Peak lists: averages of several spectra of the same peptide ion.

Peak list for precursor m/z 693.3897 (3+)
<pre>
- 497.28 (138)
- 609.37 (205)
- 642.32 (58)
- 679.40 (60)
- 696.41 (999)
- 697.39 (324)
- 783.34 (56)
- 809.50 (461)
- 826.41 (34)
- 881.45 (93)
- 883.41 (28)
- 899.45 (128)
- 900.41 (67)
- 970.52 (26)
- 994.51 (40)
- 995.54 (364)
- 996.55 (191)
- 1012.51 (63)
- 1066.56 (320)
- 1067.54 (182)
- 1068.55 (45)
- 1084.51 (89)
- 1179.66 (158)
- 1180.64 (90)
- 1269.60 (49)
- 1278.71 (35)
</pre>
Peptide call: EKDGIWAVLAWLSILAHR [high]
Calculated mass: 2077.1473 Da
Explained intensity: 89%
Bonds covered: 7 of 17
Ion assignments:
609.37 y5
679.40 y6-NH3
696.41 y6
697.39 y6 iso1
809.50 y7
881.45 b8-H2O
899.45 b8
900.41 b8 iso1
994.51 b9-H2O
995.54 y8
996.55 y8 iso1
1012.51 b9
1066.56 y9
1067.54 y9 iso1
1179.66 y10
1180.64 y10 iso1
1269.60 b11
1278.71 y11

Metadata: Biological source: Zea mays. Note that fragmentation was by HCD. Fragment tolerance: 0.5 m/z.